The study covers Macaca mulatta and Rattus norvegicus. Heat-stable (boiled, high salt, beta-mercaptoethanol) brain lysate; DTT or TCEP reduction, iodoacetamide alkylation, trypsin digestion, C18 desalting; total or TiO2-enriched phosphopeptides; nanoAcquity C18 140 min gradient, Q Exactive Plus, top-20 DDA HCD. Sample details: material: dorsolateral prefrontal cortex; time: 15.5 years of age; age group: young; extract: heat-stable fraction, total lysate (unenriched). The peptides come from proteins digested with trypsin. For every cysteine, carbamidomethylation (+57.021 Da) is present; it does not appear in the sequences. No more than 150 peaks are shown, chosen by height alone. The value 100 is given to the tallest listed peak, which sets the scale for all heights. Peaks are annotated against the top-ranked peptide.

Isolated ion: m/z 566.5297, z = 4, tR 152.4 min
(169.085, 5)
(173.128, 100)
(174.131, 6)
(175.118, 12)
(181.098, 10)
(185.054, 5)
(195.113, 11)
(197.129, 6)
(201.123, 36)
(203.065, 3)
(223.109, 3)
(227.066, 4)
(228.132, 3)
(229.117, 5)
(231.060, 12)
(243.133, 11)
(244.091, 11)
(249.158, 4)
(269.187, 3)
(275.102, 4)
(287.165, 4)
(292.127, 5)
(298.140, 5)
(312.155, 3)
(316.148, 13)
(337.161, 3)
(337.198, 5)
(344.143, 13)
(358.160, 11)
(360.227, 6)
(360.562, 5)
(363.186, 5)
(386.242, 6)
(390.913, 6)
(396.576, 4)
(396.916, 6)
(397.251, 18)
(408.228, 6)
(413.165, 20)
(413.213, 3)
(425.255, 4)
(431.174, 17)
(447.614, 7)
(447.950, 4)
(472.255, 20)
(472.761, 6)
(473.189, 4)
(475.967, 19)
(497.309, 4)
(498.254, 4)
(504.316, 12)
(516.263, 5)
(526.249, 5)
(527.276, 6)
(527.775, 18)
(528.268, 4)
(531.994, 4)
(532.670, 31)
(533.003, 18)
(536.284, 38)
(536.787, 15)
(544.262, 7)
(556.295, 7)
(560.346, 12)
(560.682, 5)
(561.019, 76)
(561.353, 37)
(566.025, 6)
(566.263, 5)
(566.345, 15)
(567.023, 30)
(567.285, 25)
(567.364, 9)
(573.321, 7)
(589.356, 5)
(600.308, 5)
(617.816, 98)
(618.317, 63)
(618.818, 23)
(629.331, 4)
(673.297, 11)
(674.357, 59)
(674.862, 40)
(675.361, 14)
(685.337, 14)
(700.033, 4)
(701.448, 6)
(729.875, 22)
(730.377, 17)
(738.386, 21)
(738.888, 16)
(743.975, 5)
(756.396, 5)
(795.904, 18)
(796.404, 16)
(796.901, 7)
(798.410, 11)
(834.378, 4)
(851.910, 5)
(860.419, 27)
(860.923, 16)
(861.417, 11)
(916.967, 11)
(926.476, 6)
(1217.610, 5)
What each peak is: [(173.128, "a2"), (174.131, "a2 M+1"), (175.118, "y1"), (201.123, "b2"), (203.065, "int(DD-CO)"), (229.117, "int(ID)"), (231.060, "int(DD)"), (243.133, "int(LE)"), (244.091, "int(DQ)"), (287.165, "y4++"), (292.127, "int(YQ)"), (298.140, "b3-H2O"), (316.148, "b3"), (344.143, "int(IDD)"), (358.160, "int(DLE)"), (408.228, "y6++"), (413.165, "b4-H2O"), (431.174, "b4"), (472.255, "y7++"), (472.761, "y7++ M+1"), (473.189, "int(DDLE)"), (516.263, "a5"), (526.249, "b5-H2O"), (527.276, "y8-H2O++"), (527.775, "y8-NH3++"), (536.284, "y8++"), (536.787, "y8++ M+1"), (544.262, "b5"), (556.295, "y4-NH3"), (573.321, "y4"), (617.816, "y9++"), (618.317, "y9++ M+1"), (618.818, "y9++ M+2"), (673.297, "b6"), (674.357, "y10++"), (674.862, "y10++ M+1"), (675.361, "y10++ M+2"), (685.337, "y5-NH3"), (729.875, "y11-NH3++"), (730.377, "y11-NH3++ M+1"), (738.386, "y11++"), (738.888, "y11++ M+1"), (795.904, "y12++"), (796.404, "y12++ M+1"), (796.901, "y12++ M+2"), (798.410, "y6-NH3"), (851.910, "y13-NH3++"), (860.419, "y13++"), (860.923, "y13++ M+1"), (916.967, "y14++"), (926.476, "y7-NH3"), (1217.610, "y9-NH3")]
ID: SIDDLEDQLYQQLEQNRR (confidence 99%)
PTMs: none; Molecular formula: C94H151N29O36; Theoretical neutral mass: 2262.0877 Da; Error: +0.9 ppm; Matched intensity: 65%; From protein: Tropomyosin 1 (TPM1, F7GV63); Protein's organism: Macaca mulatta; Observed mass: 2262.090 Da; Residues the ladder does not order: S1-I2, L13-E14, Q15-R17